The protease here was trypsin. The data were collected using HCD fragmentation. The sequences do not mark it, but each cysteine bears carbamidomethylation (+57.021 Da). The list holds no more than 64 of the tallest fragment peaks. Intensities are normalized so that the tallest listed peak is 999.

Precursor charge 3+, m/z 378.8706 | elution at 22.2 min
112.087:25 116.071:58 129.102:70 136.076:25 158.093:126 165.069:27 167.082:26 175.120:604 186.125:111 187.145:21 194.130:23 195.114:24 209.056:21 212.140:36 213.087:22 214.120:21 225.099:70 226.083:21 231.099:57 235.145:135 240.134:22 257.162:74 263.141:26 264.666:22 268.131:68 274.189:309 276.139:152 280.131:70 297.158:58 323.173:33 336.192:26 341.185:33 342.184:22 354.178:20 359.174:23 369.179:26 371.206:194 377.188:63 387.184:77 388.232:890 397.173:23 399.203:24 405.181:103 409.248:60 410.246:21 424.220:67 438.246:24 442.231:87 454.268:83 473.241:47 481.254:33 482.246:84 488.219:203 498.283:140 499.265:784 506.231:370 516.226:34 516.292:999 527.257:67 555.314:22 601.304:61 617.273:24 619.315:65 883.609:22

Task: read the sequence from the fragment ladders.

With m/z 378.8706 and charge 3+, the precursor has a neutral mass of 1133.590 Da.

y series, read from the C-terminus, starting from water plus a proton (19.018):
y1 175.120: +156.102 = R
y2 274.189: +99.069 = V
y3 388.232: +114.043 = N
y4 516.292: +128.060 = Q
The whole peptide (MH+) lies 618.31 above the last y ion, matching residues left unassigned

b ions: N-terminus first, starting mass one proton (1.007):
b2 276.139: +275.132 = possibly F + Q, or K + M(+15.99) (order not shown)
b3 405.181: +129.042 = E
b4 506.231: +101.050 = T
b5 619.315: +113.084 = L/I

The steps fix <gap 275.132>ETLQNVR, where a mass stands for residues that they leave open. L = Leu or Ile.

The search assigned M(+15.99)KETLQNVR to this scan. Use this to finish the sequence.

275.132 Da is M(+15.99)K, whose residues add up to 275.130.
Peptide mass: 1133.586 Da (calculated).

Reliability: near certain
Fragment matches:
y4: 516.292
y3: 388.232
y4-17: 499.265
y1: 175.120
b4: 506.231
y2: 274.189
b4-18: 488.219
y3-17: 371.206
b2: 276.139
y4-18: 498.283
y1-17: 158.093
internal NV-28: 186.125
b3: 405.181
b4-64: 442.231
y2-17: 257.162
b5: 619.315
a3: 377.188
b5-18: 601.304
internal ET: 231.099
b2-64: 212.140
b3-64: 341.185
immonium R-17: 112.087
b5-64: 555.314
internal ET-18: 213.087
internal NV: 214.120